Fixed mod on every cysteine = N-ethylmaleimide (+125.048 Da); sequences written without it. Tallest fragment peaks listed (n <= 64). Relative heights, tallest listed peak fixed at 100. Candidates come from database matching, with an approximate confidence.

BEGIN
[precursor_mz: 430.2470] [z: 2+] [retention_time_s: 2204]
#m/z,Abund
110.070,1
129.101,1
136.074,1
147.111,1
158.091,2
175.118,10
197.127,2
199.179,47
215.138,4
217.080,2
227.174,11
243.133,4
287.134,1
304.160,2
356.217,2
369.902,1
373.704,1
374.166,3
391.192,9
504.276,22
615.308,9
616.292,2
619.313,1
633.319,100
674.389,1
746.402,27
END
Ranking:
  IIEISER - 0.95
Chemical formula: C37H66N10O13 | Calculated mass: 858.4811 Da | Precursor error: -1.9 ppm | Intensity explained: 96% | Cleavages seen: 6 of 6 | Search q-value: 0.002 | Residues the ladder does not order: none
Identified fragments:
y1-NH3	158.091
y1	175.118
a2	199.179
IE-CO internal	215.138
SE internal	217.080
b2	227.174
IE internal	243.133
y2-NH3	287.134
y2	304.160
b3	356.217
y6++	373.704
y3-NH3	374.166
y3	391.192
y4	504.276
y5-H2O	615.308
y5-NH3	616.292
y5	633.319
y6	746.402

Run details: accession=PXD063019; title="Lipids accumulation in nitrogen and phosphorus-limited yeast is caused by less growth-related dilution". Species in the dataset: Yarrowia lipolytica and Rhodotorula toruloides. Experimental condition: strain: IFO0880; material: cells; method: label-free data-dependent acquisition, Orbitrap Fusion Lumos. Digested with trypsin. Fragmentation method: HCD.